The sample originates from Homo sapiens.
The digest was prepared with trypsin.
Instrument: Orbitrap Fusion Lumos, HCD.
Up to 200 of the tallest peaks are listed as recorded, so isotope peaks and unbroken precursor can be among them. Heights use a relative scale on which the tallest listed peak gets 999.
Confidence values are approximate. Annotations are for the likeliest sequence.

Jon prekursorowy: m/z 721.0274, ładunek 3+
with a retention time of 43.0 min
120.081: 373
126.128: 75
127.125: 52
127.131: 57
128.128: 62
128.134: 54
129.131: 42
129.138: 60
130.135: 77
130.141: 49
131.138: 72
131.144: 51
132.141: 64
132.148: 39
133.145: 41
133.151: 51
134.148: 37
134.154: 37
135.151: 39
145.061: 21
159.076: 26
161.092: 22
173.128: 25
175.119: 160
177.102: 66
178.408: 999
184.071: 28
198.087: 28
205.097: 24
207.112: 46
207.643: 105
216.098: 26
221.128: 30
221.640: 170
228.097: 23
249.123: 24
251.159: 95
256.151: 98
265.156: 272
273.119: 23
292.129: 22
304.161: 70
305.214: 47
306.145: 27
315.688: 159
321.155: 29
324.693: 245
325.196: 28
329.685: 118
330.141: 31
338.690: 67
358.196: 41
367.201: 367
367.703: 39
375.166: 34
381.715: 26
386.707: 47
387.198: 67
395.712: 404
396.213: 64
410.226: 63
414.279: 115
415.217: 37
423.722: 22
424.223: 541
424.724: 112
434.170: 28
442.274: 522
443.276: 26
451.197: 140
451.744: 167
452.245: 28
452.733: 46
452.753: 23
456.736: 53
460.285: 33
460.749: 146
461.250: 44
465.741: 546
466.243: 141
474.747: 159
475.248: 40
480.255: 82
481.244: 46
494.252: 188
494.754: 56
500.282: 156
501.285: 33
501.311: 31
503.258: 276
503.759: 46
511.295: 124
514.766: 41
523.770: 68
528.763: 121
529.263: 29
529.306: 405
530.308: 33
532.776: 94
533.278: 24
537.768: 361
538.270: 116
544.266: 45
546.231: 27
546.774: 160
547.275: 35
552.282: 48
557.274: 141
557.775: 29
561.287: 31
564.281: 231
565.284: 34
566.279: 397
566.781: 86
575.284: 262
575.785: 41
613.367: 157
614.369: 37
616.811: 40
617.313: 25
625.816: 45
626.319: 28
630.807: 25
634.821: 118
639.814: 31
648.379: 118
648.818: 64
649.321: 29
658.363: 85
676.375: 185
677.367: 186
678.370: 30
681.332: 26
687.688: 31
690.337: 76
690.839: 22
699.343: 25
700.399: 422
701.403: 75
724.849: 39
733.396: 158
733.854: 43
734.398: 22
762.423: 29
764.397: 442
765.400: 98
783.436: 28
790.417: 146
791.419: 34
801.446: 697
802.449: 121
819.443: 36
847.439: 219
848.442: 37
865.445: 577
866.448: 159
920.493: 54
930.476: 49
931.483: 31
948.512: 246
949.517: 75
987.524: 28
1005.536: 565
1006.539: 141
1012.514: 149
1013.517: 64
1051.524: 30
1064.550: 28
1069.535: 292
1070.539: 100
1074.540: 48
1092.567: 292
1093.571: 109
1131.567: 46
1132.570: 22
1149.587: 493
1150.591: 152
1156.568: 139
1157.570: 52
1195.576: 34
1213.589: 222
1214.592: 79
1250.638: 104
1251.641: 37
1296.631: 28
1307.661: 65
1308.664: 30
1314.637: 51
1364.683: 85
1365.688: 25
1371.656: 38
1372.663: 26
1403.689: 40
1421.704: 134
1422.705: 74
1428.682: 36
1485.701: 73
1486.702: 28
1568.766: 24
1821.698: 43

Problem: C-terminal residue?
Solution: R (arginine).

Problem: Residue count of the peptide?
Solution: 18 amino acid residues.

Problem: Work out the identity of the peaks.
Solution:
175.119  y(1) +R
304.161  y(2) +E
451.197  y(3) +M[Oxidation]
564.281  y(4) +L
677.367  y(5) +L
764.397  y(6) +S
865.445  y(7) +T
1012.514  y(8) +F
1069.535  y(9) +G
1156.568  y(10) +S
1213.589  y(11) +G
1314.637  y(12) +T
1371.656  y(13) +G
1428.682  y(14) +G
1485.701  y(15) +G
442.274  b(1) +[TMTpro]-H
221.640  b(1)(2+)
529.306  b(2) +S
265.156  b(2)(2+)
676.375  b(3) +F
338.690  b(3)(2+)
733.396  b(4) +G
367.201  b(4)(2+)
790.417  b(5) +G
395.712  b(5)(2+)
847.439  b(6) +G
424.223  b(6)(2+)
474.747  b(7)(2+) +T
503.258  b(8)(2+) +G
546.774  b(9)(2+) +S
575.284  b(10)(2+) +G
1296.631  b(11) +F
648.818  b(11)(2+)
699.343  b(12)(2+) +T
387.198  y(3)-64
434.170  y(3)-17
500.282  y(4)-64
613.367  y(5)-64
700.399  y(6)-64
801.446  y(7)-64
948.512  y(8)-64
1005.536  y(9)-64
1051.524  y(9)-18
1092.567  y(10)-64
1149.587  y(11)-64
1195.576  y(11)-18
1250.638  y(12)-64
1307.661  y(13)-64
1364.683  y(14)-64
1421.704  y(15)-64
1568.766  y(16)-64
511.295  b(2)-18
256.151  b(2)-18(2+)
658.363  b(3)-18
329.685  b(3)-18(2+)
358.196  b(4)-18(2+)
386.707  b(5)-18(2+)
415.217  b(6)-18(2+)
930.476  b(7)-18
465.741  b(7)-18(2+)
494.252  b(8)-18(2+)
537.768  b(9)-18(2+)
566.279  b(10)-18(2+)
639.814  b(11)-18(2+)
690.337  b(12)-18(2+)
733.854  b(13)-18(2+)
414.279  a(1)
501.311  a(2)
648.379  a(3)
762.423  a(5)
819.443  a(6)
145.061  internal-GS
159.076  internal-GT
177.102  internal-FG-28
198.087  internal-GGT-18
205.097  internal-FG
216.098  internal-GGT
221.128  internal-FT-28
249.123  internal-FT
273.119  internal-GGGT
292.129  internal-SFG
306.145  internal-GFT
120.081  imm(F)
305.214  whole tag
126.128  reporter ion
127.125  reporter ion
127.131  reporter ion
128.128  reporter ion
128.134  reporter ion
129.131  reporter ion
129.138  reporter ion
130.135  reporter ion
130.141  reporter ion
131.138  reporter ion
131.144  reporter ion
132.141  reporter ion
132.148  reporter ion
133.145  reporter ion
133.151  reporter ion
134.148  reporter ion
134.154  reporter ion
135.151  reporter ion
367.703  b(4)(2+) isotope
396.213  b(5)(2+) isotope
424.724  b(6)(2+) isotope
443.276  b(1) isotope
466.243  b(7)-18(2+) isotope
475.248  b(7)(2+) isotope
494.754  b(8)-18(2+) isotope
501.285  y(4)-64 isotope
503.759  b(8)(2+) isotope
530.308  b(2) isotope
538.270  b(9)-18(2+) isotope
547.275  b(9)(2+) isotope
565.284  y(4) isotope
566.781  b(10)-18(2+) isotope
575.785  b(10)(2+) isotope
614.369  y(5)-64 isotope
649.321  b(11)(2+) isotope
678.370  y(5) isotope
690.839  b(12)-18(2+) isotope
701.403  y(6)-64 isotope
734.398  b(4) isotope
765.400  y(6) isotope
791.419  b(5) isotope
802.449  y(7)-64 isotope
848.442  b(6) isotope
866.448  y(7) isotope
931.483  b(7)-18 isotope
949.517  y(8)-64 isotope
1006.539  y(9)-64 isotope
1013.517  y(8) isotope
1070.539  y(9) isotope
1093.571  y(10)-64 isotope
1150.591  y(11)-64 isotope
1157.570  y(10) isotope
1214.592  y(11) isotope
1251.641  y(12)-64 isotope
1308.664  y(13)-64 isotope
1365.688  y(14)-64 isotope
1372.663  y(13) isotope
1422.705  y(15)-64 isotope
1486.702  y(15) isotope

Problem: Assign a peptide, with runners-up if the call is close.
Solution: [TMTpro]-HSFGGGTGSGFTSLLM[Oxidation]ER - very high, 99%